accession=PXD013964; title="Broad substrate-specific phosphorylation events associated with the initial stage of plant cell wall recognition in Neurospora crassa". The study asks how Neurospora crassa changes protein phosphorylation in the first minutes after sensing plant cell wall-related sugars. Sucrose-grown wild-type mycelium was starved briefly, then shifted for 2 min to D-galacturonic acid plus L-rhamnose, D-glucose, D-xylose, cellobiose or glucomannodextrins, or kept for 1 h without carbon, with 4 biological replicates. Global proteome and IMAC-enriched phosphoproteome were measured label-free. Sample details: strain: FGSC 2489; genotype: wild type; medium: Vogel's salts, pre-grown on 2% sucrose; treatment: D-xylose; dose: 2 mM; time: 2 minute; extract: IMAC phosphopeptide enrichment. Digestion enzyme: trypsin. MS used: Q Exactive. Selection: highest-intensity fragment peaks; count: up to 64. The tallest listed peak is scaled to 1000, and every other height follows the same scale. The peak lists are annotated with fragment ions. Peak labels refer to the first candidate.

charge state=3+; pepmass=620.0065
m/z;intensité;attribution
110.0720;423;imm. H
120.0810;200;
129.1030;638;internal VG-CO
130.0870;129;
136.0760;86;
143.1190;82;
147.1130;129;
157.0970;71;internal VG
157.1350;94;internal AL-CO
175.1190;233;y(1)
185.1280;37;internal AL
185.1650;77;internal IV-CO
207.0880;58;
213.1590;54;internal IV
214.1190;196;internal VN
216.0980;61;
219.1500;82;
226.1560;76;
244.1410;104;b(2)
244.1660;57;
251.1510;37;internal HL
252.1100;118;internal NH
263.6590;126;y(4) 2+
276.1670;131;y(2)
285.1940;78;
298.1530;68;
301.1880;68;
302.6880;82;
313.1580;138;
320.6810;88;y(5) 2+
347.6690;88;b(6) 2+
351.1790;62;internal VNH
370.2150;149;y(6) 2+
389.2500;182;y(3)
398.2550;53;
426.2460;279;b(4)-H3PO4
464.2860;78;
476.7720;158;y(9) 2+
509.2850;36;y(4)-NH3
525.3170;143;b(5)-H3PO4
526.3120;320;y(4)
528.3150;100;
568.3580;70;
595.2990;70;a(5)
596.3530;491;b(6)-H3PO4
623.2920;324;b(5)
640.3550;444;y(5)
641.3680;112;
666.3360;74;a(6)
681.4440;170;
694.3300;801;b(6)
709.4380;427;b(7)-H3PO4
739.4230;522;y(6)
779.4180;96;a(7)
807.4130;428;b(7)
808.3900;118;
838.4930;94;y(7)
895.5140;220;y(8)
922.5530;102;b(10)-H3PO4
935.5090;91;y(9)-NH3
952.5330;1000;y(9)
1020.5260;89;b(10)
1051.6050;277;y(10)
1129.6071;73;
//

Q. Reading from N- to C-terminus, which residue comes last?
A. Arginine, symbol R.

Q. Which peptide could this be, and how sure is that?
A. RSS[Phospho]IVALVGGVVNHLTR, 0.90; alternatively RS[Phospho]SIVALVGGVVNHLTR, 0.10

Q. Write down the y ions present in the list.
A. y1, y2, y3, y4, y5, y6, y7, y8, y9 and y10.